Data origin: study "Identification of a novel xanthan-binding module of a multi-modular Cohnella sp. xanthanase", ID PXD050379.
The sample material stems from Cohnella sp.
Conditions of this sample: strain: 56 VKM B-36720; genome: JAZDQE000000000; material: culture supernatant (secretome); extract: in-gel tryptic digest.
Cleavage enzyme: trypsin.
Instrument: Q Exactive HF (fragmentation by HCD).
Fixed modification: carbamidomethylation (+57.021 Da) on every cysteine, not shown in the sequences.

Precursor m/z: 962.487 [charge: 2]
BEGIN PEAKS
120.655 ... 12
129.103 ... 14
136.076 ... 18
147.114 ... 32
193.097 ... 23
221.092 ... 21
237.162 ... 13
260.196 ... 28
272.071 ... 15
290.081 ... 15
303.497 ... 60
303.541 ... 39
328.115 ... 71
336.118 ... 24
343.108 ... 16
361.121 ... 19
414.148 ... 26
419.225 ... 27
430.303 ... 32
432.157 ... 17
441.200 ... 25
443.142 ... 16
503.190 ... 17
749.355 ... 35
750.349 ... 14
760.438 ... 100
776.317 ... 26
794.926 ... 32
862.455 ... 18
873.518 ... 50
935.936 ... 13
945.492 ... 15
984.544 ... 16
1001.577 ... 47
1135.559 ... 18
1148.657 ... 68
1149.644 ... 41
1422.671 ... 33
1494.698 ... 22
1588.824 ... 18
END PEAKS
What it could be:
1. GYDPDDLFQIGCIGLLK [almost certain]
PTMs: only the fixed ones
Elemental formula: C87H134N20O27S
Matched intensity: 58%
Cleavages seen: 9 of 16
Assigned peaks:
y1	147.114
y2	260.196
y4	430.303
y7	760.438
y8	873.518
y9	1001.577
y10	1148.657
y14	1588.824
y14++	794.926
b2	221.092
b3	336.118
b7	776.317
y1-H2O	129.103
y9-NH3	984.544
a2	193.097
DPD internal	328.115
PDDL internal	441.200
DPDD internal	443.142
imm(Y)	136.076